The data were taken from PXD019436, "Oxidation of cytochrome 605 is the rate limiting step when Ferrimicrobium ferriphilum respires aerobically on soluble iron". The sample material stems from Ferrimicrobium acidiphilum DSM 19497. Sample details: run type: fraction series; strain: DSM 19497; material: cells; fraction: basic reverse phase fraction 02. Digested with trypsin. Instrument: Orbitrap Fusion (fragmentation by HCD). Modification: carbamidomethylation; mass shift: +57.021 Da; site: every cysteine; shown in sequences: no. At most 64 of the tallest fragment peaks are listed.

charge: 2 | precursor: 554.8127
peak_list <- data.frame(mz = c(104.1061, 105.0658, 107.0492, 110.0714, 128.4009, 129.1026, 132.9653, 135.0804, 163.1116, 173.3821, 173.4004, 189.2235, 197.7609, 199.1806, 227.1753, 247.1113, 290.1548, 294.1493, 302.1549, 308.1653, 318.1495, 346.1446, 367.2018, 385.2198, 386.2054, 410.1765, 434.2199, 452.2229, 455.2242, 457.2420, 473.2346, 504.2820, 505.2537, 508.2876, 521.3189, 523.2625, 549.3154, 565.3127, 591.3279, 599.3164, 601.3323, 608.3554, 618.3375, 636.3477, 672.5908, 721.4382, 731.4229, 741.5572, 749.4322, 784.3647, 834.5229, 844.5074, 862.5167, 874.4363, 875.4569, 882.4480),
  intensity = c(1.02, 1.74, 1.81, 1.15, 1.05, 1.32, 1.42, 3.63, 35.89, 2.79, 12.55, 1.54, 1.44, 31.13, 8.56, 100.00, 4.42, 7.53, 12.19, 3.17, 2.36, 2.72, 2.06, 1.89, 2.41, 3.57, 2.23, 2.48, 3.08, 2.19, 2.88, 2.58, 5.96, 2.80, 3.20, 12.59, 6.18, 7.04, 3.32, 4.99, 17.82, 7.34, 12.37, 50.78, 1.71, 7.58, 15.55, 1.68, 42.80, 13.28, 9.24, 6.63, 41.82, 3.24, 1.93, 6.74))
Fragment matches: 247.1113 -> y2 +PM; 882.4480 -> y9; 227.1753 -> b2 +LI; 549.3154 -> b6; 636.3477 -> b7 +S; 749.4322 -> b8 +L; 862.5167 -> b9 +L; 618.3375 -> b7-H2O; 731.4229 -> b8-H2O; 844.5074 -> b9-H2O; 199.1806 -> a2; 521.3189 -> a6; 608.3554 -> a7; 721.4382 -> a8; 834.5229 -> a9; 110.0714 -> immonium H
Call: LIAGGHSLLPM, probability 95%
Chemical formula: C50H85N13O13S
Monoisotopic mass: 1107.6111 Da
Mass error: -0.2 ppm
Share of listed intensity explained: 64%
Bonds covered: 5 of 10
From protein: Carbon monoxide dehydrogenase medium chain (cutM2, A0A0D8FV11)
Species: Ferrimicrobium acidiphilum
Precursor neutral mass: 1107.611 Da
Order not shown by the fragments: A3-H6, P10-M11